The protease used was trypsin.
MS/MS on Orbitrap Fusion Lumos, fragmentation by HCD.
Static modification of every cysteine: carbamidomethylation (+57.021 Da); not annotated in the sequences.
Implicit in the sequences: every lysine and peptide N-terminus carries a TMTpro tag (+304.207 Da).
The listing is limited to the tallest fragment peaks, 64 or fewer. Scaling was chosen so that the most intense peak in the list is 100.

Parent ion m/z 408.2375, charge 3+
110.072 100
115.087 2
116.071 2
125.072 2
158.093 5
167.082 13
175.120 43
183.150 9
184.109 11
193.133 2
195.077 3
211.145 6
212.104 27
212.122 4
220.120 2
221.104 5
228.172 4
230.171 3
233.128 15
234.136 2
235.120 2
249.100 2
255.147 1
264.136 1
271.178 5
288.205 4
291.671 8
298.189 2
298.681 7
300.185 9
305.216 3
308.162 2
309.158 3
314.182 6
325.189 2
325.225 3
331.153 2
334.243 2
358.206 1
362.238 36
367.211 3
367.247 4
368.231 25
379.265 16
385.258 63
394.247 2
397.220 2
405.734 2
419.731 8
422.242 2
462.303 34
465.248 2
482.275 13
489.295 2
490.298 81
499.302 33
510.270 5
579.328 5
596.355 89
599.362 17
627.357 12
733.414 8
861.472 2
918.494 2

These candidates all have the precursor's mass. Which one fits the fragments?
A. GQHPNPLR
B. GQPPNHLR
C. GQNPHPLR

(A)

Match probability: 0.99
Identified fragments:
110.072: imm. H
158.093: y1-NH3
175.120: y1
183.150: int. PL-CO
184.109: int. PN-CO
193.133: y3^2
211.145: int. PL
212.104: int. PN
235.120: int. HP
271.178: y2-NH3
288.205: y2
298.681: y5^2
305.216: whole tag
309.158: int. PNP
314.182: b3^2
325.189: int. NPL
334.243: a1
362.238: b1
367.211: y6^2
367.247: y3-H2O
368.231: y3-NH3
385.258: y3
419.731: b5^2
422.242: int. PNPL
462.303: a2
482.275: y4-NH3
490.298: b2
499.302: y4
579.328: y5-NH3
596.355: y5
599.362: a3
627.357: b3
733.414: y6
861.472: y7